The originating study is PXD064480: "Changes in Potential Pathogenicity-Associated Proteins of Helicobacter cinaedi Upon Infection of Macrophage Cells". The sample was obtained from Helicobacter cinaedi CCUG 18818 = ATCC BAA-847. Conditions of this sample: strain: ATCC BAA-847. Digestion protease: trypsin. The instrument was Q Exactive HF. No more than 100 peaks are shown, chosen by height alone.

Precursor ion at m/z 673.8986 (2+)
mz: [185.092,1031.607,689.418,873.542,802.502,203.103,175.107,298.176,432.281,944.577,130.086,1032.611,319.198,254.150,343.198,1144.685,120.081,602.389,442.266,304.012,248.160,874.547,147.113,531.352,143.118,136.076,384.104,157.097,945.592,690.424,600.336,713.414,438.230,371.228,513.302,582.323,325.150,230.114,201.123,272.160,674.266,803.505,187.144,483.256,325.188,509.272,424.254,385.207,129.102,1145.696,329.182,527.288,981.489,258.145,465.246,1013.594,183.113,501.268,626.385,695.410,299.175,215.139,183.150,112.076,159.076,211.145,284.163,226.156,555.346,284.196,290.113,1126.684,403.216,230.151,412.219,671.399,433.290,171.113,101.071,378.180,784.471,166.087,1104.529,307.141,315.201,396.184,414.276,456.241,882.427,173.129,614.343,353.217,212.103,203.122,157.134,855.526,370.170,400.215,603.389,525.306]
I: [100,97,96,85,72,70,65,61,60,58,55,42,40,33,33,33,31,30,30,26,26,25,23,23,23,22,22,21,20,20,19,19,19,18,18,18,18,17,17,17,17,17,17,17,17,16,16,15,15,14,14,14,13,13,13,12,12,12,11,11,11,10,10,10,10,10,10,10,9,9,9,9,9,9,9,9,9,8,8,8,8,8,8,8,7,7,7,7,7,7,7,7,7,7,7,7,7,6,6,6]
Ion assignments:
y1 +K: 147.113
y2 +T: 248.160
y3 +A: 319.198
y4 +L: 432.281
y5 +V: 531.352
y6 +A: 602.389
y7 +S: 689.418
y8 +I: 802.502
y9 +A: 873.542
y10 +A: 944.577
y11 +S: 1031.607
y12 +L: 1144.685
b2 +TT: 203.103
b4 +LS: 403.216
y1-H2O: 129.102
y1-NH3: 130.086
y2-H2O: 230.151
y9-H2O: 855.526
y11-H2O: 1013.594
y12-H2O: 1126.684
b2-H2O: 185.092
b3-H2O: 298.176
b4-H2O: 385.207
b5-H2O: 456.241
b6-H2O: 527.288
a2: 175.107
int. AV-CO: 143.118
int. SA: 159.076
int. AV: 171.113
int. LS-CO: 173.129
int. LS-H2O: 183.113
int. TL-CO: 187.144
int. LS: 201.123
int. SAA-H2O: 212.103
int. TL: 215.139
int. SAA: 230.114
int. LSA-H2O: 254.150
int. SAV: 258.145
int. LSA: 272.160
int. AVL: 284.196
int. LSAA: 343.198
int. ISAV: 371.228
y6 iso1: 603.389
y7 iso1: 690.424
y8 iso1: 803.505
y9 iso1: 874.547
y11 iso1: 1032.611
y12 iso1: 1145.696
Call: TTLSAAISAVLATK [confident]
Mass error: +0.7 ppm
Share of listed intensity explained: 69%
Organism: Helicobacter cinaedi
Precursor neutral mass: 1345.783 Da
Order not fixed by the main ion series: none